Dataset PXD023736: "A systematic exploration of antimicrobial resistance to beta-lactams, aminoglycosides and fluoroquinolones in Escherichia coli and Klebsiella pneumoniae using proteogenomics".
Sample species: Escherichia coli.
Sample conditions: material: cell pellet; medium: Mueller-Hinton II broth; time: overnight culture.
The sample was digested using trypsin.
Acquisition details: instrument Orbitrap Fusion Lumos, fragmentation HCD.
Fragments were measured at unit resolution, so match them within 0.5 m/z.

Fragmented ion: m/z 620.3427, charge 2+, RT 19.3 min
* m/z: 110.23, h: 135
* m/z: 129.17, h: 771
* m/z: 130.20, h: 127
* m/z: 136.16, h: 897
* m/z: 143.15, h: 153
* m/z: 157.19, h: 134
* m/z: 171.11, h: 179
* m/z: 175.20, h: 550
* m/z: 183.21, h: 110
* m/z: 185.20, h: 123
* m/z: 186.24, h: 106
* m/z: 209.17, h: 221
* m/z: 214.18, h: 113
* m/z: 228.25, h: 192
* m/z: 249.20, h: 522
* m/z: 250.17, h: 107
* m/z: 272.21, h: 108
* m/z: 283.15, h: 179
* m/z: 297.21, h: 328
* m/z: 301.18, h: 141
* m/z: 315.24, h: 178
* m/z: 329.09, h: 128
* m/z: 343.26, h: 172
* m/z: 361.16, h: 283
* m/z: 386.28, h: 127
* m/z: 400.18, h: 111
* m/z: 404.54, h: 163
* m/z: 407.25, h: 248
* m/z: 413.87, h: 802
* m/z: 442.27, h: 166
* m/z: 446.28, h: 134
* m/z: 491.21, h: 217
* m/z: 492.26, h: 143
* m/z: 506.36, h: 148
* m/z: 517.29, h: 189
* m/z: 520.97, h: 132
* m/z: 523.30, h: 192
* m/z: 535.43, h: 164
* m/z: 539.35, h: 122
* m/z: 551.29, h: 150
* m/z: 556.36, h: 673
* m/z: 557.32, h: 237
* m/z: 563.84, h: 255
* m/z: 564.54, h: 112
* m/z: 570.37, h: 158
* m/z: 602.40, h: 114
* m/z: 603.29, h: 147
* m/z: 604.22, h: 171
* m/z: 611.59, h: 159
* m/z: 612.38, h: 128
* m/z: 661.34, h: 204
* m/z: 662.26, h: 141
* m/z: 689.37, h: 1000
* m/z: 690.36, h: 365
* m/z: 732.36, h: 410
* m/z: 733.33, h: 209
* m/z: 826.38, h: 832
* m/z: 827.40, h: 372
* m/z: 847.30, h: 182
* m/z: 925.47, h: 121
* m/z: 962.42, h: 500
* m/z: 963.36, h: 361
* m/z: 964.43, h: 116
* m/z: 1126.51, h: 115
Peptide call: LGGSVHATAGTLR (very strong)
Modifications: none
Elemental formula: C52H90N18O17
Monoisotopic mass: 1238.6731 Da
Precursor mass error: -1.8 ppm
Backbone bonds with an ion: 9 of 12
Taxon: Escherichia coli
Measured neutral mass: 1238.671 Da
Order taken from the database: A7-T8, G10-L12
What each peak is:
  689.37 y_7+
  826.38 y_8+
  413.87 y_8++
  175.20 y_1+
  827.40 y_8+ isotope
  690.36 y_7+ isotope
  297.21 b_4-H2O+
  563.84 y_12++
  228.25 b_3+
  517.29 y_5+
  171.11 b_2+
  315.24 b_4+
  604.22 b_7-H2O+
  535.43 y_11++
  611.59 prec-H2O++
  143.15 a_2+
  551.29 b_6+
  110.23 imm(H)
  446.28 y_4+
  386.28 a_5+
  925.47 y_9+
  1126.51 y_12+